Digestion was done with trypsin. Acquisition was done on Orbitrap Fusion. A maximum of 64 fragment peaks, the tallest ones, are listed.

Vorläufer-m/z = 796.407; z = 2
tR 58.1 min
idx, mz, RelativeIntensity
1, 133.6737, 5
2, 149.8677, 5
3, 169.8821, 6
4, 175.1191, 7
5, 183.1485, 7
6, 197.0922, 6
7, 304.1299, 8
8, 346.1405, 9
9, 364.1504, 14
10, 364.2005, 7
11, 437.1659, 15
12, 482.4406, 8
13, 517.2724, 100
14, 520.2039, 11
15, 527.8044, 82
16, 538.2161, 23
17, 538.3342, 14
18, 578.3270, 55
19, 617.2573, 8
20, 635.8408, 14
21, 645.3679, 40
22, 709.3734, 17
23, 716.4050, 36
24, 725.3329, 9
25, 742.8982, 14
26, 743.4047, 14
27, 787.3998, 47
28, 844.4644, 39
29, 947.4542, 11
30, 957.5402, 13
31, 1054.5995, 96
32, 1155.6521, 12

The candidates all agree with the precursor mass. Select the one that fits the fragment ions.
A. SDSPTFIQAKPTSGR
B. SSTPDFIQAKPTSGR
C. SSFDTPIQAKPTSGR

Choice C, SSFDTPIQAKPTSGR. Matched b and y ion counts: 7 for A, 8 for B and 15 for C.

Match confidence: near certain, 99%
Assigned peaks:
* 175.1191 = y(1)
* 517.2724 = y(5)
* 645.3679 = y(6)
* 716.4050 = y(7)
* 844.4644 = y(8)
* 957.5402 = y(9)
* 1054.5995 = y(10)
* 527.8044 = y(10)(2+)
* 1155.6521 = y(11)
* 578.3270 = y(11)(2+)
* 635.8408 = y(12)(2+)
* 709.3734 = y(13)(2+)
* 437.1659 = b(4)
* 538.2161 = b(5)
* 947.4542 = b(9)
* 304.1299 = b(3)-18
* 520.2039 = b(5)-18
* 617.2573 = b(6)-18
* 787.3998 = precursor-18(2+)
* 346.1405 = int FDT-18
* 364.1504 = int FDT
* 538.3342 = int PIQAK